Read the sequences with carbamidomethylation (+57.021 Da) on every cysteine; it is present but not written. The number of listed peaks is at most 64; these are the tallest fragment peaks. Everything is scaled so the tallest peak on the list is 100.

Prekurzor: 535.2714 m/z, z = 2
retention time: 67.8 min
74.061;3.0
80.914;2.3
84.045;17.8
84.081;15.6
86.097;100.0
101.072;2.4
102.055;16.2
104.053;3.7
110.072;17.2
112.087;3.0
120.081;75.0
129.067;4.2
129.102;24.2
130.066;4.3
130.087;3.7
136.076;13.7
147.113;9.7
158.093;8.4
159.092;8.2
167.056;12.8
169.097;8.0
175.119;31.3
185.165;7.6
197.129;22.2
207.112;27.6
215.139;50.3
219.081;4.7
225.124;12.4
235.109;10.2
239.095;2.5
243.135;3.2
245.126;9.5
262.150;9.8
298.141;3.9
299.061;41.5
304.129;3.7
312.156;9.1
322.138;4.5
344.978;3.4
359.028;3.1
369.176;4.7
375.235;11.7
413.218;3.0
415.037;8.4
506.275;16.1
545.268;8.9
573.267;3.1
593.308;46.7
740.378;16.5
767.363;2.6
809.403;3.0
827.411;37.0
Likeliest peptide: ELSFSMLSR
ID confidence: 99%
Alternative assignments: none
Molecular formula: C46H76N12O15S | Mass error: +0.8 ppm | Matched intensity: 69% | Cleavages seen: 7 of 8 | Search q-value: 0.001
Assigned peaks:
74.061;3.0 <?>
80.914;2.3 <?>
84.045;17.8 <E-H2O immonium>
84.081;15.6 <?>
86.097;100.0 <L/I immonium>
101.072;2.4 <?>
102.055;16.2 <a1>
104.053;3.7 <M immonium>
110.072;17.2 <?>
112.087;3.0 <R-NH3 immonium>
120.081;75.0 <F immonium>
129.067;4.2 <?>
129.102;24.2 <?>
130.066;4.3 <?>
130.087;3.7 <?>
136.076;13.7 <?>
147.113;9.7 <?>
158.093;8.4 <y1-NH3>
159.092;8.2 <?>
167.056;12.8 <?>
169.097;8.0 <?>
175.119;31.3 <y1>
185.165;7.6 <?>
197.129;22.2 <?>
207.112;27.6 <int. SF-CO>
215.139;50.3 <a2>
219.081;4.7 <int. SM>
225.124;12.4 <b2-H2O>
235.109;10.2 <int. SF>
239.095;2.5 <?>
243.135;3.2 <b2>
245.126;9.5 <y2-NH3>
262.150;9.8 <y2>
298.141;3.9 <?>
299.061;41.5 <?>
304.129;3.7 <int. SFS-H2O>
312.156;9.1 <b3-H2O>
322.138;4.5 <int. SFS>
344.978;3.4 <?>
359.028;3.1 <?>
369.176;4.7 <?>
375.235;11.7 <y3>
413.218;3.0 <?>
415.037;8.4 <?>
506.275;16.1 <y4>
545.268;8.9 <?>
573.267;3.1 <?>
593.308;46.7 <y5>
740.378;16.5 <y6>
767.363;2.6 <?>
809.403;3.0 <y7-H2O>
827.411;37.0 <y7>

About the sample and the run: In terms of species, the sample is from Hyphomicrobium sp. MC8b. Sample details: strain: MC8b; material: cells; medium: mineral minimal medium; time: exponential phase; genome: PRJEB40967. Proteins were subjected to digestion with trypsin. Instrument = Q Exactive HF.